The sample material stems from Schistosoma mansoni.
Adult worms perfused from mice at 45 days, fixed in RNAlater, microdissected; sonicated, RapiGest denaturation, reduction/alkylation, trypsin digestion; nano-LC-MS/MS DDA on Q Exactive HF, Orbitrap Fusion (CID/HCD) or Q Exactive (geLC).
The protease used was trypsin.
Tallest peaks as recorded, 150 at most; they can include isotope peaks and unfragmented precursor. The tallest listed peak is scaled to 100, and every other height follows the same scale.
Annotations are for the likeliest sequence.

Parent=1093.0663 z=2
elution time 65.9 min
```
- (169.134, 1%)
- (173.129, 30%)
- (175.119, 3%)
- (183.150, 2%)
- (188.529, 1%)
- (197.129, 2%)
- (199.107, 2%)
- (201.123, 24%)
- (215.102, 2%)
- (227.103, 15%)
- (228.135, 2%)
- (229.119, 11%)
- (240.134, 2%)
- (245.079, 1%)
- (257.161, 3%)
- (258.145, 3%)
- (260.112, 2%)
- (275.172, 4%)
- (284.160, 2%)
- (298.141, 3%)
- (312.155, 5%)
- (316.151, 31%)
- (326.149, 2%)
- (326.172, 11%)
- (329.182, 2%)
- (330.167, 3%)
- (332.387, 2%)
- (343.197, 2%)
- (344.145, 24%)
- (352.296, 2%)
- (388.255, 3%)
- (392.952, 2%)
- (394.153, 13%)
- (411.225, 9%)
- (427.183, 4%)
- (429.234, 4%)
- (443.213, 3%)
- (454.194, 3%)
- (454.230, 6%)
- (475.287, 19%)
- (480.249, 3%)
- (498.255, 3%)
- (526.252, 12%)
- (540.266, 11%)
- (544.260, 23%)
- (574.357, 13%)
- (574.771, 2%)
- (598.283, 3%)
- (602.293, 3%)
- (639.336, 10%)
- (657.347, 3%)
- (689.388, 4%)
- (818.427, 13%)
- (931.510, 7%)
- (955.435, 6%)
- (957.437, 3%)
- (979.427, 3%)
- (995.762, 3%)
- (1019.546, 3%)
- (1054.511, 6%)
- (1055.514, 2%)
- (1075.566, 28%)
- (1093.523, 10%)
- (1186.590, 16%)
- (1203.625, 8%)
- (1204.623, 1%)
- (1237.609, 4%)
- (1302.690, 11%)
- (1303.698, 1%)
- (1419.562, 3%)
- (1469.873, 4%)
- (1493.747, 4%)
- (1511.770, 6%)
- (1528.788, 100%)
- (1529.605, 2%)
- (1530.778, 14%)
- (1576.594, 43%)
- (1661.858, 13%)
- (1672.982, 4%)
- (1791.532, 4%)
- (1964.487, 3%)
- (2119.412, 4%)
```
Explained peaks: 173.129 a_2, 199.107 PE-CO internal, 201.123 b_2, 215.102 VD internal, 227.103 PE internal, 228.135 VQ internal, 229.119 DL internal, 245.079 ED internal, 257.161 y_2-H2O, 258.145 y_2-NH3, 275.172 y_2, 298.141 b_3-H2O, 312.155 SIE-H2O internal, 316.151 b_3, 326.172 DLP internal, 329.182 SIQ internal, 330.167 SIE internal, 344.145 DLD internal, 388.255 y_3, 411.225 b_4-H2O, 429.234 b_4, 443.213 VDLD internal, 454.230 PEVQ internal, 475.287 y_4, 526.252 b_5-H2O, 544.260 b_5, 574.357 y_5, 598.283 PEVQGS internal, 639.336 b_6-H2O, 657.347 b_6, 689.388 y_6, 818.427 y_7, 931.510 y_8, 1075.566 y_10, 1186.590 y_11-NH3, 1203.625 y_11, 1204.623 y_11 iso1, 1302.690 y_12, 1303.698 y_12 iso1, 1511.770 y_14-NH3, 1528.788 y_14
First choice: TVDLDLPEVQGSIEDVSIQK (secure, 99%)
Calculated mass: 2184.1162 Da; Species: Schistosoma mansoni